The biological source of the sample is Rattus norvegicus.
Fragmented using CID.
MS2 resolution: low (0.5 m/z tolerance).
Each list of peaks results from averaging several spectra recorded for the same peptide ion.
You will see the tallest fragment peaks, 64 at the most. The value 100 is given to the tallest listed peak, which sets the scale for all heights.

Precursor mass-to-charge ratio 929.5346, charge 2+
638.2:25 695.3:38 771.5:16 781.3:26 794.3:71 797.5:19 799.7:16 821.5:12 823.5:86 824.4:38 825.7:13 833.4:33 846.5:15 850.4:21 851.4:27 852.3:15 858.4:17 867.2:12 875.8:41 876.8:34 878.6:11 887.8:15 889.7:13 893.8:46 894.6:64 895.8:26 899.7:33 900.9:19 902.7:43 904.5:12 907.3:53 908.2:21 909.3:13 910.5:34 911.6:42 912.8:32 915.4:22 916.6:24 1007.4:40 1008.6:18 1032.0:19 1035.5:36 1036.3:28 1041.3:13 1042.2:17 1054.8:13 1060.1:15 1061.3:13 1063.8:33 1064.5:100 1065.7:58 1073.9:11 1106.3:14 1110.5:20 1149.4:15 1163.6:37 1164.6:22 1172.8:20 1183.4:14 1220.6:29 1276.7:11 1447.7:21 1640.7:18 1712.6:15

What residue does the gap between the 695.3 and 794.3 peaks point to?
The peaks are 99.0 apart, matching valine (V) with residue mass 99.1.

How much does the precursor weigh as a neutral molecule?
1857.055 Da [(m/z − 1.00728) × 2].

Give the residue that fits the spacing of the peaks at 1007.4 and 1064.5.
The distance between the peaks is 57.1, which fits the residue mass of glycine (G), 57.0.

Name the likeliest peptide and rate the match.
VVVIGGGLVGALNAC(+57.02)FLAK, probability 99%

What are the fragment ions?
638.2,y5+
695.3,b8+
794.3,b9+
833.4,b10-H2O+
851.4,b10+
852.3,b10+ 13C
904.5,b11-H2O+
1007.4,y9+
1008.6,y9+ 13C
1035.5,b12+
1036.3,b12+ 13C
1064.5,y10+
1065.7,y10+ 13C
1163.6,y11+
1164.6,y11+ 13C
1220.6,b14+
1276.7,y12+
1447.7,y15+
1640.7,b17+

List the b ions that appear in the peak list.
b8, b9, b10, b12, b14 and b17.

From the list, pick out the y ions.
y5, y9, y10, y11, y12 and y15.